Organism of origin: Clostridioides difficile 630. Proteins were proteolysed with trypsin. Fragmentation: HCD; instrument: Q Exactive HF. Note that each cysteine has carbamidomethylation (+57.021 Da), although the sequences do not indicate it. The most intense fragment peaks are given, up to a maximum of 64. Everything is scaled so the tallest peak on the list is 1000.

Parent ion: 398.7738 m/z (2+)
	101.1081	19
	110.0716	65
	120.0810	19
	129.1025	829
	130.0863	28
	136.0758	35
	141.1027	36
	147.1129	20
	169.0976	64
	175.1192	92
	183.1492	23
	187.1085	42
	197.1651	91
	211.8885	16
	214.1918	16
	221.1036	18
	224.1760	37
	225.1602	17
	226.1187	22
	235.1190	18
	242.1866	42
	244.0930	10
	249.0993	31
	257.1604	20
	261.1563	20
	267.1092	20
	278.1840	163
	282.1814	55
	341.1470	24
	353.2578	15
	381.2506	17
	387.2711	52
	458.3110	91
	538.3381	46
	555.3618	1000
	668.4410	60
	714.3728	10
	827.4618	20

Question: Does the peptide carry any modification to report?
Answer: No, nothing to report.

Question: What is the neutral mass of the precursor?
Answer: M = (m/z − 1.00728) × 2 = 795.533 Da.

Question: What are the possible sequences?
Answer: KIPAIVR - very strong, 99%

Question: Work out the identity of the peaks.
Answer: 175.1192 [y1]; 387.2711 [y3]; 458.3110 [y4]; 555.3618 [y5]; 278.1840 [y5++]; 668.4410 [y6]; 242.1866 [b2]; 257.1604 [y2-NH3]; 538.3381 [y5-NH3]; 224.1760 [b2-H2O]; 225.1602 [b2-NH3]; 101.1081 [a1]; 214.1918 [a2]; 141.1027 [int(PA-CO)]; 169.0976 [int(PA)]; 282.1814 [int(IPA)]; 381.2506 [int(PAIV)]

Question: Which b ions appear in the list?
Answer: b2.

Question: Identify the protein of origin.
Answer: Imidazole glycerol phosphate synthase subunit HisH (hisH, Q18C72), residues 165 to 171.

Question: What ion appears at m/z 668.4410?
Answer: At m/z 668.4410 the ion is y6, which denotes the last 6 residues (IPAIVR), charge 1+.